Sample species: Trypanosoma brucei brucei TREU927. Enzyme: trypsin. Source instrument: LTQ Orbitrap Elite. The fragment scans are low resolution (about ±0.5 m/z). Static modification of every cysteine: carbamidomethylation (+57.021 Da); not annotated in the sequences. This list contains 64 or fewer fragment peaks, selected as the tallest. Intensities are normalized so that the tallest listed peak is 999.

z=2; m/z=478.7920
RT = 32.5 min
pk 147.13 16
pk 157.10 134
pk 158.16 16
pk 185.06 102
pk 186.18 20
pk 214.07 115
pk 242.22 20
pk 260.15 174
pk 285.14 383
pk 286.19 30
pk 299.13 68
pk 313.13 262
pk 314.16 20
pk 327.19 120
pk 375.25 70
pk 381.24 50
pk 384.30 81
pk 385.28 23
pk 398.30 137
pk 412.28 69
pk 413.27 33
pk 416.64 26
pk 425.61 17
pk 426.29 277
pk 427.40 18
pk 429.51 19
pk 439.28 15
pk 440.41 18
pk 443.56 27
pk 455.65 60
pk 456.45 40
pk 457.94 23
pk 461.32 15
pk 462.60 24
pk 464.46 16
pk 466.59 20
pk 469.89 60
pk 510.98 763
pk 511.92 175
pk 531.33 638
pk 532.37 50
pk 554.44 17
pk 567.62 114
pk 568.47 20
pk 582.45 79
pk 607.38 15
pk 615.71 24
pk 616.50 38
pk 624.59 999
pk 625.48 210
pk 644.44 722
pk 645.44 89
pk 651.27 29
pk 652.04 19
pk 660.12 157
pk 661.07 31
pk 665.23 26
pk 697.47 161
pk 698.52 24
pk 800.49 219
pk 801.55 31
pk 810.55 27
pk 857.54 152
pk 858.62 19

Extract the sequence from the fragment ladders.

The precursor at m/z 478.7920 with charge 2+ has a neutral mass of 955.569 Da.

In the y series, reading runs from the C-terminus and begins at water plus a proton (19.018):
y1 147.13: +128.11 = K/Q
y2 260.15: +113.02 = L/I
y3 375.25: +115.10 = D
y 531.33: +156.08 = possibly R, or G + V
y 644.44: +113.11 = L/I
y 800.49: +156.05 = possibly R, or G + V
y 857.54: +57.05 = G
Last y -> MH+ (whole peptide): 99.04 = V

In the b series, reading runs from the N-terminus and begins at a proton (1.007):
b 157.10: +156.09 = possibly R, or G + V
b 214.07: +56.97 = G
b 313.13: +99.06 = V
b 426.29: +113.16 = L/I
b 582.45: +156.16 = possibly R, or G + V
b 697.47: +115.02 = D
b 810.55: +113.08 = L/I
What remains between the final b ion and the whole peptide (MH+, less water)? 128.02 = K/Q

Sequence with mass gaps: VGGVL[gap 156.16]DL(K/Q). L = Leu or Ile.

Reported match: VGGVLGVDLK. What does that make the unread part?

GV weighs 156.090, for the gap of 156.16.
Its calculated mass is 955.570 Da, and the precursor gives 955.569.

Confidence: confident
Ion assignments:
147.13 y(1)
157.10 b(2)
214.07 b(3)
242.22 y(2)-H2O
260.15 y(2)
285.14 a(4)
313.13 b(4)
375.25 y(3)
398.30 a(5)
426.29 b(5)
427.40 b(5) 13C
469.89 p-H2O^2+
531.33 y(5)
532.37 y(5) 13C
582.45 b(7)
644.44 y(6)
645.44 y(6) 13C
697.47 b(8)
698.52 b(8) 13C
800.49 y(8)
801.55 y(8) 13C
810.55 b(9)
857.54 y(9)
858.62 y(9) 13C